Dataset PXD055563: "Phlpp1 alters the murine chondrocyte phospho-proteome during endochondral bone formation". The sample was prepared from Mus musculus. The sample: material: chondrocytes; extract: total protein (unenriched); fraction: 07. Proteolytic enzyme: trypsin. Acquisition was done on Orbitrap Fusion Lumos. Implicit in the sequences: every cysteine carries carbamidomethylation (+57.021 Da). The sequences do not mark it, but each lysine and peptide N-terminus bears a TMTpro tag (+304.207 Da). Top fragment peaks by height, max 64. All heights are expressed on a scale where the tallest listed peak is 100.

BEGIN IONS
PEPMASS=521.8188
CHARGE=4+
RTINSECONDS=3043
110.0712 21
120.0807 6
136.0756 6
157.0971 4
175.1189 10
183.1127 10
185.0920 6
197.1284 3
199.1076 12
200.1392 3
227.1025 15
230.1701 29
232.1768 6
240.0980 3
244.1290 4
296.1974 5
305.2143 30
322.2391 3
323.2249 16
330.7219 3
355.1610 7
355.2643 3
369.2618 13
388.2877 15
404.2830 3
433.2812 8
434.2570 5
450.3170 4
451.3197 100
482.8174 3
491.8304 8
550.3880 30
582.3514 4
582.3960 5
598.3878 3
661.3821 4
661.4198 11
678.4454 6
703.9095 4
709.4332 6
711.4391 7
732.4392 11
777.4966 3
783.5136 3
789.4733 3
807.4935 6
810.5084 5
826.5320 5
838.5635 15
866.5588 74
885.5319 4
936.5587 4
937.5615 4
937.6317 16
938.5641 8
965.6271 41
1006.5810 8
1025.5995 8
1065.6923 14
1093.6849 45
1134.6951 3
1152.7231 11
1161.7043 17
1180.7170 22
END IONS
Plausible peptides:
- KEVQSPEQVK (99%)
Modified residues: only the fixed ones
Precursor error: +0.1 ppm
Intensity explained: 63%
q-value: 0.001
Protein match: Bcl-2-associated transcription factor 1 (Bclaf1, Q8K019)
Observed mass: 2083.246 Da
Residues the ladder does not order: none
Assignments:
int. SP-CO: 157.0971
int. SP: 185.0920
int. PE-CO: 199.1076
int. PE: 227.1025
intact tag: 305.2143
int. PEQ: 355.1610
b1++: 369.2618
y1: 451.3197
y2: 550.3880
b5-NH3++: 582.3514
y3-NH3: 661.4198
y3: 678.4454
b7++: 703.9095
y4-H2O: 789.4733
y4: 807.4935
a2: 838.5635
b2: 866.5588
a3: 937.6317
b3: 965.6271
a4: 1065.6923
b4: 1093.6849
a5: 1152.7231
b5: 1180.7170